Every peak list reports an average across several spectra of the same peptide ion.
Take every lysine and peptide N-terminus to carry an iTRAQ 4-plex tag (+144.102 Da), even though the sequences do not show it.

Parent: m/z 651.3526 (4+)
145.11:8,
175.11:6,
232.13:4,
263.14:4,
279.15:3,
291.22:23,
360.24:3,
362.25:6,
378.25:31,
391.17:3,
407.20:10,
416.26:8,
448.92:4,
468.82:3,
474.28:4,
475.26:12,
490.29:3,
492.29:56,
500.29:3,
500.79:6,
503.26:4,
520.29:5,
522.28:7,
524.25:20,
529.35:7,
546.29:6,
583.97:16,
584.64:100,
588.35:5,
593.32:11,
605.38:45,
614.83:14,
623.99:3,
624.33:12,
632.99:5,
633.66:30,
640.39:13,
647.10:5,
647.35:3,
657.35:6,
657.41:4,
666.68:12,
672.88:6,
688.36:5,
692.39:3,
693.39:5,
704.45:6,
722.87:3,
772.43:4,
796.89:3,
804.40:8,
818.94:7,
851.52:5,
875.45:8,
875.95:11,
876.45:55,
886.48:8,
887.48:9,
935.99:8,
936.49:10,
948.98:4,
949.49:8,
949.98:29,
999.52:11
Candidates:
#1 YTDFKKEYEDFVLNSK: 0.99
Calculated mass: 2601.3814 Da
Intensity explained: 65%
Backbone bonds with an ion: 9 of 15
Order not shown by the fragments: Y1-D3, F4-E7, Y8-E9
Annotated peaks: 145.11 intact tag; 291.22 y1; 360.24 y2-H2O; 378.25 y2; 448.92 b7^3; 474.28 y3-H2O; 475.26 y3-NH3; 492.29 y3; 524.25 b3; 546.29 b9^3; 584.64 b10^3; 588.35 y4-NH3; 605.38 y4; 633.66 b11^3; 647.10 precursor-NH3^4; 647.35 precursor-NH3^4 isotope; 666.68 b12^3; 672.88 b7^2; 704.45 y5; 818.94 b9^2; 851.52 y6; 876.45 b10^2; 949.98 b11^2; 999.52 b12^2

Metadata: Sample from Plasmodium falciparum. Peptides were fragmented with HCD.